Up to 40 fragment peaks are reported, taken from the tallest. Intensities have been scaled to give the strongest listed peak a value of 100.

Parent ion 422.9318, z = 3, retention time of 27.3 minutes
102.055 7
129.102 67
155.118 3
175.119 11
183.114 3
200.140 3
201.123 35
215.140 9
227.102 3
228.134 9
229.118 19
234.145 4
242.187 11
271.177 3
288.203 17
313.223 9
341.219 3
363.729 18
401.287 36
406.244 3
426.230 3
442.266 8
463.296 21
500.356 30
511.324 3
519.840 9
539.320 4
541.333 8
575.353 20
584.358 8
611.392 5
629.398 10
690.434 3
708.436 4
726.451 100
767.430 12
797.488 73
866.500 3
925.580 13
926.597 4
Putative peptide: VEIKAPEVILR
Reliability: 0.99
Modifications: none
Mass error: +2.2 ppm
Share of listed intensity explained: 81%
Backbone bonds with an ion: 10 of 10
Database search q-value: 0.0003
Protein match: DNA-directed RNA polymerase subunit beta' (rpoC, F0RA29)
Position in protein: 300-310
Organism: Cellulophaga lytica
Measured neutral mass: 1265.774 Da
Residues whose order the peaks leave open: none
Fragment ions: {"102.06": "immonium E", "175.12": "y1", "200.14": "int KA", "201.12": "a2", "227.10": "int PE", "229.12": "b2", "242.19": "int IK", "271.18": "y2-NH3", "288.20": "y2", "313.22": "int IKA", "363.73": "y6²⁺", "401.29": "y3", "442.27": "int EIKA", "463.30": "y8²⁺", "500.36": "y4", "511.32": "y9-NH3²⁺", "519.84": "y9²⁺", "541.33": "b5", "575.35": "y10-H2O²⁺", "584.36": "y10²⁺", "611.39": "y5-H2O", "629.40": "y5", "708.44": "y6-H2O", "726.45": "y6", "767.43": "b7", "797.49": "y7", "866.50": "b8", "925.58": "y8"}

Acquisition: Species listed for the study: Cellulophaga lytica and Pseudosulfitobacter pseudonitzschiae. Sample details: material: cells from agar colonies; medium: RMAR agar (1.2% agar). Protease used: trypsin. Mass spectrometer: Orbitrap Exploris 480. Fragmentation method: HCD.